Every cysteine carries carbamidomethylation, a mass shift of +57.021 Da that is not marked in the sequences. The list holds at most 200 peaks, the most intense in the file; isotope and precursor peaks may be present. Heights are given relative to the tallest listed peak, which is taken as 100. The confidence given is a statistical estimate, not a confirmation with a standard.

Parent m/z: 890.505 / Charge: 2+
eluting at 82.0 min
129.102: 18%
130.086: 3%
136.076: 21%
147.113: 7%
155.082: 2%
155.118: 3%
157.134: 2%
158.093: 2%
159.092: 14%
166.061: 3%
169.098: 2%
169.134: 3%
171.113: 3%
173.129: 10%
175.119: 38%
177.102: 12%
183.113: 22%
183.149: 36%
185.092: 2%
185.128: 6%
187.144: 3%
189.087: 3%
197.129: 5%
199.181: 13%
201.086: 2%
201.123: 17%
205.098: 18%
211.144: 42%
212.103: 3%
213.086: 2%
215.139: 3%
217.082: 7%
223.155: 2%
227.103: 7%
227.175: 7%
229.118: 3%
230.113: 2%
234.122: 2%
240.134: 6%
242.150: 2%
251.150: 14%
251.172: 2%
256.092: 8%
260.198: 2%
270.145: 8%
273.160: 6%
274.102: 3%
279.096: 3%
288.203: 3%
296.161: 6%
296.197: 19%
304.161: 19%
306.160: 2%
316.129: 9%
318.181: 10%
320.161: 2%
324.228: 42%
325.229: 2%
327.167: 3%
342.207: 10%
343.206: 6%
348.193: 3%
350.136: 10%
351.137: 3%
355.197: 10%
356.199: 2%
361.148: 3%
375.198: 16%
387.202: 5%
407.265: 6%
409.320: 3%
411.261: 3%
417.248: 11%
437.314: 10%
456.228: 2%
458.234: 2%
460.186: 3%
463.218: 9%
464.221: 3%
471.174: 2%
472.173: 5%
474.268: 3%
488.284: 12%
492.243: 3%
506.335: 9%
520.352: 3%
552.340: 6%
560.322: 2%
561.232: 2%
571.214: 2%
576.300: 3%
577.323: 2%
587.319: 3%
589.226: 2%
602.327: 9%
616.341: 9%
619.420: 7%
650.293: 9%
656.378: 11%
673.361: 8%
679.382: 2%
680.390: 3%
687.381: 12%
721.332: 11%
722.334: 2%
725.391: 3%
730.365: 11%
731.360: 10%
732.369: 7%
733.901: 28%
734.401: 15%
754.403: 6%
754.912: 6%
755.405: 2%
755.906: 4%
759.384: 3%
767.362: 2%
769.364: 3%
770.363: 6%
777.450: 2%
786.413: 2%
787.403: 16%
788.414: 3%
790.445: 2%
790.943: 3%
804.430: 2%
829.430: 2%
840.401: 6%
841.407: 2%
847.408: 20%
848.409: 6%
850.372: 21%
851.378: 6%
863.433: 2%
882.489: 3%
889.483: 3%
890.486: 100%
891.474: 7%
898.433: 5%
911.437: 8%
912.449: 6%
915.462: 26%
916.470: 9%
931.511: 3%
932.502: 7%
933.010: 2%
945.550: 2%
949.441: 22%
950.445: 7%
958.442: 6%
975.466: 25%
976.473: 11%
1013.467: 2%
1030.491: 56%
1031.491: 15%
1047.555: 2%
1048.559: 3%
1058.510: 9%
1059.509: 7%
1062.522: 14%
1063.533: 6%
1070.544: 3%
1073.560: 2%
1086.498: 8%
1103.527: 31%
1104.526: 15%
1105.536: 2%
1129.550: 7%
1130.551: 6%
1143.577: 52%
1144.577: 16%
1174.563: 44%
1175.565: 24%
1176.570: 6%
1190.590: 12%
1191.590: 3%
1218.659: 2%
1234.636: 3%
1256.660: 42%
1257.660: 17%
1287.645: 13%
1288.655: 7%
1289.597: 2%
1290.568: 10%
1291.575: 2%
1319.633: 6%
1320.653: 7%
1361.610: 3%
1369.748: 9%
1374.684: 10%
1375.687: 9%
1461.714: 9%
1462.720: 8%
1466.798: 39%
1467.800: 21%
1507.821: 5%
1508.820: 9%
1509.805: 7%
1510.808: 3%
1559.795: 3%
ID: VTLPILLDQNAQVAER - 0.99
PTMs: none
Formula: C78H134N22O25
Share of listed intensity explained: 34%
Taxon: Myxococcus xanthus
Order taken from the database: V1-T2
Fragment annotation: 175.119 y1+, 304.161 y2+, 375.198 y3+, 474.268 y4+, 602.327 y5+, 673.361 y6+, 787.403 y7+, 915.462 y8+, 458.234 y8++, 1030.491 y9+, 1143.577 y10+, 1256.660 y11+, 1369.748 y12+, 1466.798 y13+, 733.901 y13++, 790.445 y14++, 201.123 b2+, 411.261 b4+, 158.093 y1-NH3+, 898.433 y8-NH3+, 1013.467 y9-NH3+, 725.391 y13-NH3++, 183.113 b2-H2O+, 296.197 b3-H2O+, 506.335 b5-H2O+, 619.420 b6-H2O+, 173.129 a2+, 324.228 internal LPI, 437.314 internal LPIL, 552.340 internal PILLD, 325.229 internal LPI isotope, 734.401 y13++ isotope, 788.414 y7+ isotope, 790.943 y14++ isotope, 916.470 y8+ isotope, 1031.491 y9+ isotope, 1144.577 y10+ isotope, 1257.660 y11+ isotope, 1467.800 y13+ isotope

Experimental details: The material is from Myxococcus xanthus DK 1622. Proteolysis: trypsin. Note that the instrument was Q Exactive.